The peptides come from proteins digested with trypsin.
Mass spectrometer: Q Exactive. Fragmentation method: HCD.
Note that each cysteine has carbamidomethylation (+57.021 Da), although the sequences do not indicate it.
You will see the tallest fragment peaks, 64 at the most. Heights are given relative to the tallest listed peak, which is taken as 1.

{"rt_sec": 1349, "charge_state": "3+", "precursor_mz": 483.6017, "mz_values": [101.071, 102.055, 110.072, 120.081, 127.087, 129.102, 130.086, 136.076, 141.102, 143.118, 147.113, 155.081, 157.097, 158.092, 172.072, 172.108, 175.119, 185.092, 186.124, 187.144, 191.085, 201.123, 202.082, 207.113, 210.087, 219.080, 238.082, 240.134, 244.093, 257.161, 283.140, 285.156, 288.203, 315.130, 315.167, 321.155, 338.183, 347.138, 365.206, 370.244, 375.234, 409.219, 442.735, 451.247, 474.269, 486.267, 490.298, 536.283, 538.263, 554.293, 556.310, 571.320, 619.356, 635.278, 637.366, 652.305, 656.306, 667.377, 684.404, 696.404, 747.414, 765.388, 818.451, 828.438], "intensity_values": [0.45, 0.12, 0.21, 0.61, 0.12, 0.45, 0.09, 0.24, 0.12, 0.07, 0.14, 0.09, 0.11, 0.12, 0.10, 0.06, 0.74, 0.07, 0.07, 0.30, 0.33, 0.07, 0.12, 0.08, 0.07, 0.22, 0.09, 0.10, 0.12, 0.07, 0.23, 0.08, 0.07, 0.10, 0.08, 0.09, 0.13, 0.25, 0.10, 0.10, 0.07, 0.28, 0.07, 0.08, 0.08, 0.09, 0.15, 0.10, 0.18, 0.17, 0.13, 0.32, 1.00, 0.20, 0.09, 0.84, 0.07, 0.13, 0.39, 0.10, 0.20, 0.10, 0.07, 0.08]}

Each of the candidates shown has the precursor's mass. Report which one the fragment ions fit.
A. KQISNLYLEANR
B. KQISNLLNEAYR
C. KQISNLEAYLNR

B - KQISNLLNEAYR.

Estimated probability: 0.99
Ion assignments:
101.071 Imm-Q
102.055 Imm-E
120.081 b(2)-H2O 2+
136.076 Imm-Y
158.092 y(1)-NH3
175.119 y(1)
201.123 internal IS
202.082 internal SN
240.134 b(2)-NH3
244.093 internal NE
257.161 b(2)
315.130 internal NEA
315.167 internal ISN
321.155 y(2)-NH3
338.183 y(2)
370.244 b(3)
409.219 y(3)
538.263 y(4)
554.293 b(5)-NH3
556.310 b(10) 2+
571.320 b(5)
635.278 y(5)-NH3
652.305 y(5)
667.377 b(6)-NH3
684.404 b(6)
765.388 y(6)
Apparently also in the isolation window: M[Oxidation]AQPFSLR [z=2] - b(2) 219.080, y(2) 288.203, b(3) 347.138, y(3) 375.234, y(5) 619.356, y(6) 747.414, y(7) 818.451